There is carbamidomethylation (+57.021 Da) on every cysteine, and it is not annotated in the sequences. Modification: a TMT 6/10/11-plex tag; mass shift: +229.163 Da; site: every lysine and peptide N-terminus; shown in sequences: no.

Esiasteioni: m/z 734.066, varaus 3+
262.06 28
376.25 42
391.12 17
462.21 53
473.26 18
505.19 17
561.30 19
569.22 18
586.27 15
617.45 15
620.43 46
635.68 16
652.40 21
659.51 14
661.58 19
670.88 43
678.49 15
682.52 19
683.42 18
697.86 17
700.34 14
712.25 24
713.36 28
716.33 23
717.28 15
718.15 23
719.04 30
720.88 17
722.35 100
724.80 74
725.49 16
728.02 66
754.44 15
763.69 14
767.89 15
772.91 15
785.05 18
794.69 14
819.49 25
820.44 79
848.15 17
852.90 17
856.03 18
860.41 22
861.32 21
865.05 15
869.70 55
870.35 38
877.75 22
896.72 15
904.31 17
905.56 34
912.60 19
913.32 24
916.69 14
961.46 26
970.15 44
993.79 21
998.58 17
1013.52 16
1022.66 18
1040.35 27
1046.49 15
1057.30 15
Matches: {"EAVQVLEQLTNNAVAESR": "99%"}
Modified residues: only the fixed ones
Chemical formula: C90[13C]4H159N26[15N]O33
Backbone bonds with an ion: 10 of 17
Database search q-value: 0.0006
Protein's organism: Homo sapiens
Neutral mass: 2199.176 Da
Order not shown by the fragments: E1-Q4, V5-E7, Q8-L9
Fragment assignments:
262.06 28 "y(2)"
376.25 42 "unknown"
391.12 17 "y(3)"
462.21 53 "y(4)"
473.26 18 "unknown"
505.19 17 "unknown"
561.30 19 "y(5)"
569.22 18 "unknown"
586.27 15 "unknown"
617.45 15 "unknown"
620.43 46 "b(9)++"
635.68 16 "unknown"
652.40 21 "unknown"
659.51 14 "unknown"
661.58 19 "unknown"
670.88 43 "b(10)++"
678.49 15 "unknown"
682.52 19 "unknown"
683.42 18 "unknown"
697.86 17 "unknown"
700.34 14 "unknown"
712.25 24 "unknown"
713.36 28 "unknown"
716.33 23 "unknown"
717.28 15 "unknown"
718.15 23 "unknown"
719.04 30 "b(11)-H2O++"
720.88 17 "unknown"
722.35 100 "unknown"
724.80 74 "unknown"
725.49 16 "unknown"
728.02 66 "unknown"
754.44 15 "unknown"
763.69 14 "unknown"
767.89 15 "unknown"
772.91 15 "y(14)++"
785.05 18 "b(12)++"
794.69 14 "unknown"
819.49 25 "unknown"
820.44 79 "b(13)++"
848.15 17 "unknown"
852.90 17 "unknown"
856.03 18 "unknown"
860.41 22 "y(8)"
861.32 21 "unknown"
865.05 15 "unknown"
869.70 55 "unknown"
870.35 38 "b(14)++"
877.75 22 "unknown"
896.72 15 "unknown"
904.31 17 "unknown"
905.56 34 "b(15)++"
912.60 19 "unknown"
913.32 24 "unknown"
916.69 14 "unknown"
961.46 26 "y(9)"
970.15 44 "b(16)++"
993.79 21 "unknown"
998.58 17 "b(7)"
1013.52 16 "b(17)++"
1022.66 18 "unknown"
1040.35 27 "unknown"
1046.49 15 "unknown"
1057.30 15 "unknown"

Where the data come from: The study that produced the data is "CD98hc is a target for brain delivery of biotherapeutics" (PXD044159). Sample: Homo sapiens. Proteins were cut into peptides with trypsin. MS instrument: Orbitrap Fusion | fragmentation: CID. MS2 resolution: low (0.5 m/z tolerance).